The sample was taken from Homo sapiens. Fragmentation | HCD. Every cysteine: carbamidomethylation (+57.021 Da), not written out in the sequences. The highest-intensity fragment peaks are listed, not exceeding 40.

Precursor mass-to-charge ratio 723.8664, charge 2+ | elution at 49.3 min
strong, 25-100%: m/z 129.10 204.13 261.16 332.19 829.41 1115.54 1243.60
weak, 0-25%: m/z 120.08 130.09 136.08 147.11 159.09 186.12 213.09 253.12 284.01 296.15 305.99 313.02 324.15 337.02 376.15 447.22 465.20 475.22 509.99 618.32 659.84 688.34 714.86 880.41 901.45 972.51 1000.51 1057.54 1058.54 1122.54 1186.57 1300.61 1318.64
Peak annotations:
147.11 y1
204.13 y2
261.16 y3
332.19 y4
447.22 y5
829.41 y8
659.84 y11^2
688.34 y12^2
618.32 b5
901.45 b7
1000.51 b8
1115.54 b9
1186.57 b10
1243.60 b11
1300.61 b12
129.10 y1-H2O
130.09 y1-NH3
186.12 y2-H2O
972.51 a8
714.86 precursor-H2O^2
120.08 Imm-F
159.09 Imm-W
Peptide: AGFWRPWVDAGGK (0.99)
Modifications: none
Theoretical neutral mass: 1445.7204 Da
Bond coverage: 9 of 12
Protein: Protein ripply2 (RIPPLY2, Q5TAB7)
Protein positions: 34-46
Protein's organism: Homo sapiens
Residues whose order the peaks leave open: F3-R5, P6-W7